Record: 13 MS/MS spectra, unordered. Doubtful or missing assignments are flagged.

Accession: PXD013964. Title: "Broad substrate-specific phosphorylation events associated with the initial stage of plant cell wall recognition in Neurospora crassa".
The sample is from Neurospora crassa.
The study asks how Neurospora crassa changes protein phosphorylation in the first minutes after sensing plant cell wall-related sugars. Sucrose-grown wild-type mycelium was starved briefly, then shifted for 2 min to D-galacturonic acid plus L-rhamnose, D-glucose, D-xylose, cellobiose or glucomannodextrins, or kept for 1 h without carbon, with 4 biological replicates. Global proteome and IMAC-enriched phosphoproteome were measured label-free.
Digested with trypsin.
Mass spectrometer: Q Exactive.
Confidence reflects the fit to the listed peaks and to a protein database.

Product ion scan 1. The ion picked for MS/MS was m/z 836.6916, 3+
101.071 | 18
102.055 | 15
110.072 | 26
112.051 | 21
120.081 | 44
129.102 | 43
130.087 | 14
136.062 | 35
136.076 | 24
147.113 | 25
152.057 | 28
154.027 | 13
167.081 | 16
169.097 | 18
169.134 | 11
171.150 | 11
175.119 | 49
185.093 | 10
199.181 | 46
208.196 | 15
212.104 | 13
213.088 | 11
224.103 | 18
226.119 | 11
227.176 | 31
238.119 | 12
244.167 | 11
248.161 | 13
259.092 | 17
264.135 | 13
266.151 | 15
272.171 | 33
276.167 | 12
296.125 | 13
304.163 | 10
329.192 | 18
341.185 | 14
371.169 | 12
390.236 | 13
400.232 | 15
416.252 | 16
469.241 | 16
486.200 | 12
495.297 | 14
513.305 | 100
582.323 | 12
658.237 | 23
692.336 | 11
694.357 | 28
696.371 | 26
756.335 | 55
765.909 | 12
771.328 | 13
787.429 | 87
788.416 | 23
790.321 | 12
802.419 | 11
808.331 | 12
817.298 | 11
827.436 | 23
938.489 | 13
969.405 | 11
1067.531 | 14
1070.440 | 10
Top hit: no peptide assigned

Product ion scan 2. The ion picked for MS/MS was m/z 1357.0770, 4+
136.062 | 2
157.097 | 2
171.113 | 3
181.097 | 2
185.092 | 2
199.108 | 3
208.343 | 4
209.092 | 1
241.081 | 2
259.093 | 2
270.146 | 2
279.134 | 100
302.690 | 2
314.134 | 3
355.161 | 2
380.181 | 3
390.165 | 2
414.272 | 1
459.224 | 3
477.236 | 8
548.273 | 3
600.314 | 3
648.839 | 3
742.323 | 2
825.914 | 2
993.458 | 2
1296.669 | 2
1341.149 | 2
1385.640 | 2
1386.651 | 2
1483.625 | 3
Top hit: unassigned

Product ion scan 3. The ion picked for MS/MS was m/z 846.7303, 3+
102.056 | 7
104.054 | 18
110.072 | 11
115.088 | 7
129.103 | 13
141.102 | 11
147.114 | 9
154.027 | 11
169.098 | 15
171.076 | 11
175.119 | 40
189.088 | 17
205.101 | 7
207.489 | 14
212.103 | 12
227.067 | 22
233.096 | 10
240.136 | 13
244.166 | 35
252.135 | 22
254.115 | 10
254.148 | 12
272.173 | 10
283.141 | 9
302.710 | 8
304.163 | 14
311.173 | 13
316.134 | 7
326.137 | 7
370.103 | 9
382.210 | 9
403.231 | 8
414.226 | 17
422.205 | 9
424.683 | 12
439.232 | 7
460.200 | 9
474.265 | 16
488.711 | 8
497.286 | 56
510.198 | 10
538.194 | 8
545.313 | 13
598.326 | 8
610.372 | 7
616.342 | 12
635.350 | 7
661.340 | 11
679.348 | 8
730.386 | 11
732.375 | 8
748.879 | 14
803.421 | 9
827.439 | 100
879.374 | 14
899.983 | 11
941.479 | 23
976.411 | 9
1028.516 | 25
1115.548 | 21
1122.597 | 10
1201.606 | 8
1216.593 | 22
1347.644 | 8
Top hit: TST(+79.97)PAPAAAAGLTMTSSNPNAAAVER via the M+1 peak [90%]
Formula: C101H170N31O41PS
Calculated mass: 2536.1629 Da
Order not fixed by the main ion series: T1-S2, P4-A5, P6-G11, L12-T13
Matched peaks:
- Imm-E, 102.056
- Imm-M, 104.054
- internal-PA-CO, 141.102
- internal-PA, 169.098
- b2-H2O, 171.076
- y1, 175.119
- b2, 189.088
- internal-TM-CO, 205.101
- internal-NP, 212.103
- internal-TM, 233.096
- internal-APA, 240.136
- internal-PNA, 283.141
- y2, 304.163
- internal-APAA, 311.173
- b3, 370.103
- internal-PAAAA, 382.210
- y3, 403.231
- y8++, 414.226
- internal-PAAAAG, 439.232
- y4, 474.265
- a5, 510.198
- b5, 538.194
- y5, 545.313
- y6-H2O, 598.326
- y6, 616.342
- b8-H3PO4, 679.348
- y7, 730.386
- y8, 827.439
- y9, 941.479
- b11, 976.411
- y10, 1028.516
- y11, 1115.548
- y12, 1216.593
- y13, 1347.644

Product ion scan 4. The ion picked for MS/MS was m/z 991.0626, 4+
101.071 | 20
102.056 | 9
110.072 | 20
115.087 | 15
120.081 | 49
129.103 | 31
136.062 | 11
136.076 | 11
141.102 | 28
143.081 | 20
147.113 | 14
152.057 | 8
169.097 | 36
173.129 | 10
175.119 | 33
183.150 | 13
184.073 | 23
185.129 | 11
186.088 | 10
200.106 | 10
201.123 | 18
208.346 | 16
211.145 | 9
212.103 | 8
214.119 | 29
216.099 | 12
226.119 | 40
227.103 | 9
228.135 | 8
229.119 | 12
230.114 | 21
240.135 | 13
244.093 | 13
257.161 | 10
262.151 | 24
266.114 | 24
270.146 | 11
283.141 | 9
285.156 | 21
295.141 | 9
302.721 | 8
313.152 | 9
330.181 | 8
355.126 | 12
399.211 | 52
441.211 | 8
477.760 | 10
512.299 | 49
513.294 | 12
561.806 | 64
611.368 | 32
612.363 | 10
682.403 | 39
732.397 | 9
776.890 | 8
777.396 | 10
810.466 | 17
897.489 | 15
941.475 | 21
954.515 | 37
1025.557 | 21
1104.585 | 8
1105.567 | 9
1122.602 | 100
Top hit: none found

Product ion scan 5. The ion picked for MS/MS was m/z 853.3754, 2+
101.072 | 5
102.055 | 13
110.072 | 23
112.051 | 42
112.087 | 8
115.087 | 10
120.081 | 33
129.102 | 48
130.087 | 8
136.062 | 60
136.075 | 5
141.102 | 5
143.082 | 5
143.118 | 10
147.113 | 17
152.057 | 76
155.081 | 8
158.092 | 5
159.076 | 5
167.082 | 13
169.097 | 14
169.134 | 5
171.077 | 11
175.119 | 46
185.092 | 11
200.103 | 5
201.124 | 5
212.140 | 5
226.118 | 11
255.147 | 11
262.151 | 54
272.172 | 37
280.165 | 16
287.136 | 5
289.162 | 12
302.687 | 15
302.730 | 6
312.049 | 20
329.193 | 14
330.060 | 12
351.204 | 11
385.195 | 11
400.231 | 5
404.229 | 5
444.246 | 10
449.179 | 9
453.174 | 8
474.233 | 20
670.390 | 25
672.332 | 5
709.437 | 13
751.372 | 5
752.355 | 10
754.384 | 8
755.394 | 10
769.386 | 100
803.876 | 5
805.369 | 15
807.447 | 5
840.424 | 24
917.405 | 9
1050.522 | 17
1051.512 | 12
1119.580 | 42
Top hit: DSTGGAPS(+79.97)IAPPTPDSR [85%]; alternatively DS(+79.97)TGGAPSIAPPTPDSR [5%]
Positional isomers that this scan does not fully resolve.
Formula: C67H109N20O30P
Calculated mass: 1704.7356 Da
Protein: Calcium-transporting ATPase (nca-2, Q1K6I5)
Organism: Neurospora crassa
Order not fixed by the main ion series: D1-S2, T3-I9, P12-T13, P14-D15
Matched peaks, taking the likeliest candidate:
- Imm-R-NH3, 112.087
- y1-NH3, 158.092
- y1, 175.119
- internal-GAP, 226.118
- y2, 262.151
- internal-TGGA, 287.136
- internal-APS(+79.97)I, 449.179
- y4, 474.233
- y6, 672.332
- y7-H2O, 751.372
- y15++, 752.355
- y7, 769.386
- y8, 840.424
- y11-H3PO4, 1119.580

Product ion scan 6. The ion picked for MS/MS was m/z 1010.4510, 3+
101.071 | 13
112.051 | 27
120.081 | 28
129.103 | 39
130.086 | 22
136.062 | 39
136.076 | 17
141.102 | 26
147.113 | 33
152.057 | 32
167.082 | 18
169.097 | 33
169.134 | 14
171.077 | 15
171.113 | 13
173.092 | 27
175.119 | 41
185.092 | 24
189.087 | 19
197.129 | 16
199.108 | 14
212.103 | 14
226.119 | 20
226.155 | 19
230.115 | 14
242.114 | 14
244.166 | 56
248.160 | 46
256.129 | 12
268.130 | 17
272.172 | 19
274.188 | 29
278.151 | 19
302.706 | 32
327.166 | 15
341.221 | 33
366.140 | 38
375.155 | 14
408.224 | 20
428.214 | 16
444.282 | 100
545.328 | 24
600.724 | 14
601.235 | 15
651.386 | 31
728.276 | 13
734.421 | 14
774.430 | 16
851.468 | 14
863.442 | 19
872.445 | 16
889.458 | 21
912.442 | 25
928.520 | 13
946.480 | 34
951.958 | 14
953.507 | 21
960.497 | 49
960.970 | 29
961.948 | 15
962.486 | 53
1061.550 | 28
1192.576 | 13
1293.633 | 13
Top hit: no peptide assigned

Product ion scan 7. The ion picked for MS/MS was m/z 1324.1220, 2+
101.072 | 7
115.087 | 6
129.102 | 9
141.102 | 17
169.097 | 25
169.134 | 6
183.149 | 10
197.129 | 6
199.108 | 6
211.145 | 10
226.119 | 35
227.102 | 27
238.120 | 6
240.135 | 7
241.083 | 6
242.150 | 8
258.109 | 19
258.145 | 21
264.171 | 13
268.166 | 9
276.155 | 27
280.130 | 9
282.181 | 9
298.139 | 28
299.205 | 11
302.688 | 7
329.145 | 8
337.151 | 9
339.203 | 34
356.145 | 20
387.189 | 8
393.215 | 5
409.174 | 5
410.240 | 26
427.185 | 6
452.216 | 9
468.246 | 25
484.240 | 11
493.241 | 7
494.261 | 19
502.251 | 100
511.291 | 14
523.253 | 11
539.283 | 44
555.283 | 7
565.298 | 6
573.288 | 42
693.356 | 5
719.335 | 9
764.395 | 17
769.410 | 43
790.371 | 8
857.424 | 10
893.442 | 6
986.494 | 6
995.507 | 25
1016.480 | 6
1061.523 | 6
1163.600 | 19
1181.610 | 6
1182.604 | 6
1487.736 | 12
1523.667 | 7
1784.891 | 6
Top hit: unassigned

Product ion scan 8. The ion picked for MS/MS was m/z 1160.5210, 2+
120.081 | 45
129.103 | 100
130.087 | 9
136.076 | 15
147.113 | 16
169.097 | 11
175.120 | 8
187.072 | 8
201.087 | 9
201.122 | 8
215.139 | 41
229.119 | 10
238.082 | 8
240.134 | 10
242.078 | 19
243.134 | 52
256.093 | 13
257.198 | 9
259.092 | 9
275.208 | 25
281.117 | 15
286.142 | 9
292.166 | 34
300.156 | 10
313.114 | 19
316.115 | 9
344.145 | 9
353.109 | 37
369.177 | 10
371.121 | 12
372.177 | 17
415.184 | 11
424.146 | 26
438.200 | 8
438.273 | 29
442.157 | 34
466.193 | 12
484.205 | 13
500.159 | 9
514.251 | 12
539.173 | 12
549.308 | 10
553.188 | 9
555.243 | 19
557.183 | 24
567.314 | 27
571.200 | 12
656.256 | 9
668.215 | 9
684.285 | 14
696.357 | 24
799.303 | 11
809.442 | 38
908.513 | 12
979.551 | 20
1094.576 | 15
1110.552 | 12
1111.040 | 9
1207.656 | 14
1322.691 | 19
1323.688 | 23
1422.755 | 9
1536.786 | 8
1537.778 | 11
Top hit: unassigned

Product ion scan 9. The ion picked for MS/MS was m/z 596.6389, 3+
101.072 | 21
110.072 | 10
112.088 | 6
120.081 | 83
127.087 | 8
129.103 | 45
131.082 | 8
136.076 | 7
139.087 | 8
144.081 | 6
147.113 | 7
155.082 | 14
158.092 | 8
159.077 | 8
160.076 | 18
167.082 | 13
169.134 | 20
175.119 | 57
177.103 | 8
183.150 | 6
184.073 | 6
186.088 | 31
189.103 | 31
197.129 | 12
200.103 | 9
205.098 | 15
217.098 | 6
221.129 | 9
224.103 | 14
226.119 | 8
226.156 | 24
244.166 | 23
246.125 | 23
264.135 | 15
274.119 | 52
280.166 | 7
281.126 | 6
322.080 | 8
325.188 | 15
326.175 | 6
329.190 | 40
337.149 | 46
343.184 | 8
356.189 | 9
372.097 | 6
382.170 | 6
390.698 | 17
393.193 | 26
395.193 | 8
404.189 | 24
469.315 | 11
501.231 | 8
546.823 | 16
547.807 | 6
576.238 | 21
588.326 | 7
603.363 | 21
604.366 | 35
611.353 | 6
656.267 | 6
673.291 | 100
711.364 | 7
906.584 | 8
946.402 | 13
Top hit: WVRYMTRAGSYEIR [55%]
Matched peaks:
- Imm-R-NH3, 112.088
- Imm-Y, 136.076
- y1-NH3, 158.092
- y1, 175.119

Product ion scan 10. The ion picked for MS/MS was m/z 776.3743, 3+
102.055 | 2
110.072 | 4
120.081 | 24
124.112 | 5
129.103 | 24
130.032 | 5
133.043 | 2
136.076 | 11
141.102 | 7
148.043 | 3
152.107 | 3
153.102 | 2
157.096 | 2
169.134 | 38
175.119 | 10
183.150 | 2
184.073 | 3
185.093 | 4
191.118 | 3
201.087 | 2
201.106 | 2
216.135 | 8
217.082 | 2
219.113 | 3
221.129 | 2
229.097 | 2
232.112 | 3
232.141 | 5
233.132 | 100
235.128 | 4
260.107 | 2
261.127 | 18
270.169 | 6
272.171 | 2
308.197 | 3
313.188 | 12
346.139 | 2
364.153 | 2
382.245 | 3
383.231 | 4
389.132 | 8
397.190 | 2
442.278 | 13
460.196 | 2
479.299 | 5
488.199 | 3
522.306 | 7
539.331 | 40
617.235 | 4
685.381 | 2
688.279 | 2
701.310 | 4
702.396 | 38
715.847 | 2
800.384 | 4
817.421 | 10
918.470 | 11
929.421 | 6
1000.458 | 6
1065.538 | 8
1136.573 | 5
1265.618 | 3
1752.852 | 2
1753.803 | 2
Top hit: no reliable match

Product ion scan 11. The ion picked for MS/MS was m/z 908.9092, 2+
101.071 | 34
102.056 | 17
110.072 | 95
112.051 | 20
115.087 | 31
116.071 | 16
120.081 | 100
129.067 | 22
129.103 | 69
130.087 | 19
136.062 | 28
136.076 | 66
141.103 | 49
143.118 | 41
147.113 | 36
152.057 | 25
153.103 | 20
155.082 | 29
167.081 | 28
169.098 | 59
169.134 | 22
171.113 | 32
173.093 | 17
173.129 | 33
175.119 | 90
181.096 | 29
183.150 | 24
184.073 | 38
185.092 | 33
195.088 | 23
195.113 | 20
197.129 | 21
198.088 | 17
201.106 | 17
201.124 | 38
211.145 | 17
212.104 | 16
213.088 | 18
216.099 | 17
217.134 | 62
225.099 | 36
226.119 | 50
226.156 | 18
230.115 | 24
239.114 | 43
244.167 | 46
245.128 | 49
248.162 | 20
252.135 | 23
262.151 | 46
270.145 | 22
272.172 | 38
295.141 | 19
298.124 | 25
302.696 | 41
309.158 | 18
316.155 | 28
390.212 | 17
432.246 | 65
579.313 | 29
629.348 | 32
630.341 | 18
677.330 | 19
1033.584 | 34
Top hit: no confident match

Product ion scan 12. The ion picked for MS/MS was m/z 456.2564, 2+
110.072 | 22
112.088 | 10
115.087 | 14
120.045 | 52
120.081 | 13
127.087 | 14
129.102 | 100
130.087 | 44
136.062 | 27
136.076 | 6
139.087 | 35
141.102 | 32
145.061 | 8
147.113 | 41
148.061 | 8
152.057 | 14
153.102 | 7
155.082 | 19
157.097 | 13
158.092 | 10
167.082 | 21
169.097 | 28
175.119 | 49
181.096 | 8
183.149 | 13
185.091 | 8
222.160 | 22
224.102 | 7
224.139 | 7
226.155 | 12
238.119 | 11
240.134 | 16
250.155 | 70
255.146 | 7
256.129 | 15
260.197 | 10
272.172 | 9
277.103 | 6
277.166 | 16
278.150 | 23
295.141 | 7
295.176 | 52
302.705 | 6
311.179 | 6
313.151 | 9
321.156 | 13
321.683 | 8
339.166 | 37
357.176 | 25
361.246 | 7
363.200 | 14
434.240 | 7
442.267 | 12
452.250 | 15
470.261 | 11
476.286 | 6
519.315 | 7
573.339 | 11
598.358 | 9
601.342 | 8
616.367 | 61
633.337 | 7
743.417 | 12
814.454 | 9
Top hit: no peptide assigned

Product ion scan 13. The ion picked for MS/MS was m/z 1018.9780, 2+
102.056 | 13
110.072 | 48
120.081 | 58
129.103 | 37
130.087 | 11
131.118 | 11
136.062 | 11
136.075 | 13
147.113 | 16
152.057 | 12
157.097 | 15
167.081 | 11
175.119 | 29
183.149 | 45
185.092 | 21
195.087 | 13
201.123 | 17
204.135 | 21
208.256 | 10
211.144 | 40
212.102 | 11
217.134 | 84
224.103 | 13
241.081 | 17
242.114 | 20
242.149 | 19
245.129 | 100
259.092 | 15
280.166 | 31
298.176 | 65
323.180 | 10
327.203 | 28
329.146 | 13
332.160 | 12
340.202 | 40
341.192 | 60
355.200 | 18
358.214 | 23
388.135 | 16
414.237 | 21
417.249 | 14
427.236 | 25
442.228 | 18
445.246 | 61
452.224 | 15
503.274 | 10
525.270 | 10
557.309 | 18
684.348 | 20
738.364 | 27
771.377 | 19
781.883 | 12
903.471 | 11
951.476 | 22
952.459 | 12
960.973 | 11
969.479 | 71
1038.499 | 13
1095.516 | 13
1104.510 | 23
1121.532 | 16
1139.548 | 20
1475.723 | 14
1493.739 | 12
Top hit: unassigned